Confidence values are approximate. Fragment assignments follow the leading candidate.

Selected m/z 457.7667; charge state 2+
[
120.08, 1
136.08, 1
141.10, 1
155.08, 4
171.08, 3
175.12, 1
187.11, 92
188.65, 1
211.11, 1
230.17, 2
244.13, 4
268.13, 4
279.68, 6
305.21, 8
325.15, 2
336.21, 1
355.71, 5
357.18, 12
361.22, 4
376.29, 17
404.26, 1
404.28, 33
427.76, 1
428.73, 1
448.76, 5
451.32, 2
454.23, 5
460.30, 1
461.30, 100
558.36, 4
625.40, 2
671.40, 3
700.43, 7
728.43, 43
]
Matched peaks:
y4: 357.18
y5 +P: 454.23
b1 +[TMTpro]-V: 404.28
b2 +G: 461.30
b3 +P: 558.36
a1: 376.29
precursor-H2O 2+: 448.76
internal GP: 155.08
cleaved tag: 305.21
Candidate: [TMTpro]-VGPPGPS [80%]; or something else [20%]
Neutral mass: 913.519 Da

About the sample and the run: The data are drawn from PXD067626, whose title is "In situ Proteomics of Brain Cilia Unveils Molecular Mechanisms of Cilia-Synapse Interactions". organism=Mus musculus. Streptavidin bead enrichment of biotinylated proteins, on-bead trypsin digestion, TMTpro labelling, pooling, high-pH reversed-phase fractionation (6 or 12 fractions); nanoLC on Accucore C18 with FAIMS on Orbitrap Exploris 480 or Ascend, HCD MS2. Recorded for this sample: extract: streptavidin-enriched biotinylated proteins; fraction: fraction 4. Digestion of the proteins employed trypsin. The technique used to fragment the peptides was HCD.